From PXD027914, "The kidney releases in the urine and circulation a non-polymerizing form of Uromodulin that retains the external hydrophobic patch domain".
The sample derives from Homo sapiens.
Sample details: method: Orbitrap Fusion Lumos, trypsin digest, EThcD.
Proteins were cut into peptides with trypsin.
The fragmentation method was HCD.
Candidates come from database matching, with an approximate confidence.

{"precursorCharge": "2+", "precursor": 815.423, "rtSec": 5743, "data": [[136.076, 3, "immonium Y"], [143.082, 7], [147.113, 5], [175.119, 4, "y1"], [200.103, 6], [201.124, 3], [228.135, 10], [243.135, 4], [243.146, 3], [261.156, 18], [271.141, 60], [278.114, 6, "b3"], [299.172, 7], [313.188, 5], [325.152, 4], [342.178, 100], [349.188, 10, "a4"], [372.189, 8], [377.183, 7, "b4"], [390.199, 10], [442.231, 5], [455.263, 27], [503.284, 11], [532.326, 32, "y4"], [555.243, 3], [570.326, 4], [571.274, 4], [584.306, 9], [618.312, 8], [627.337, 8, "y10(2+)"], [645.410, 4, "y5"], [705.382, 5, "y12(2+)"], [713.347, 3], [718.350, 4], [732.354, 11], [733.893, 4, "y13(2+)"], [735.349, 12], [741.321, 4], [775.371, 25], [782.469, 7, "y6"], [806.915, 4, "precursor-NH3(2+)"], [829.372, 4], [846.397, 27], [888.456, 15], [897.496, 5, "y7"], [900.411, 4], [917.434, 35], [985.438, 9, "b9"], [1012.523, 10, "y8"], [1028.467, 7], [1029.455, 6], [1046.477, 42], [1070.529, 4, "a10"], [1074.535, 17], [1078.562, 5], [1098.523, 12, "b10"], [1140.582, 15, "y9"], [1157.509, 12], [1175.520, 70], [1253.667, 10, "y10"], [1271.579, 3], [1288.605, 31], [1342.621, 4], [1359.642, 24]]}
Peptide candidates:
  YGGVIQDDHIPFLR: confident, 99%
Mods: none | Explained intensity: 19% | Cleavages seen: 11 of 13 | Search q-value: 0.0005 | Protein: Glutaminyl-peptide cyclotransferase (QPCT, Q16769) | Protein positions: 299-312 | Taxon: Homo sapiens | Cleavage: one end was not made by the enzyme | Order taken from the database: P11-L13